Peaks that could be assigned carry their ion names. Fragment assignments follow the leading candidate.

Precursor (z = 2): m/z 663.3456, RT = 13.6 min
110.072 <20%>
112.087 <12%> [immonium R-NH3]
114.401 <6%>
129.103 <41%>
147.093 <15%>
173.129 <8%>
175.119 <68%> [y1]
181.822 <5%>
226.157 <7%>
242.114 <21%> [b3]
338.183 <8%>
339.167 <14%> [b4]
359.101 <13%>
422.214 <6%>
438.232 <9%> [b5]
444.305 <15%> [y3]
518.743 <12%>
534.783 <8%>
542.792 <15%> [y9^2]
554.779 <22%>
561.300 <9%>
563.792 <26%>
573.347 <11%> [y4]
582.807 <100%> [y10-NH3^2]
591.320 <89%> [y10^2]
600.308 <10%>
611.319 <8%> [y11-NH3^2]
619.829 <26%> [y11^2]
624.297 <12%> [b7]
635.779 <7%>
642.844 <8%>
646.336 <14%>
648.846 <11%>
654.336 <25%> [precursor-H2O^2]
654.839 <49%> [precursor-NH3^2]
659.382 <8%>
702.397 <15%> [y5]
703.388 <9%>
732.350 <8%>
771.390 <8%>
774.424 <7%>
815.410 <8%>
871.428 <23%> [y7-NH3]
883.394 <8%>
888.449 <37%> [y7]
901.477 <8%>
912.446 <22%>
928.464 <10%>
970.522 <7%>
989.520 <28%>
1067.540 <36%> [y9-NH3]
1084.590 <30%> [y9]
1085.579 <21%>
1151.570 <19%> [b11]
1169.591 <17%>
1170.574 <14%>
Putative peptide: SGPPVGEEEIRR, 99%
Mods: none | Explained intensity: 59% | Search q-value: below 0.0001 | Source protein: Putative protease (SAMN02745219_01370, A0A1M6F5E0) | Position in protein: 588-599 | Stretches of unproven order: G6-E7, I10-R11

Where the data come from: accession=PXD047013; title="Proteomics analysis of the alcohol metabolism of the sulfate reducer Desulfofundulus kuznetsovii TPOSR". Biological source: Desulfofundulus sp. TPOSR. Sample conditions: strain: TPOSR (DSM 110707); genome: GCF_011393055.1; material: cells; treatment: lactate (20 mM) as electron donor; time: mid-exponential phase. Cleaved with trypsin. Spectra were recorded on Orbitrap Exploris 480 using HCD fragmentation.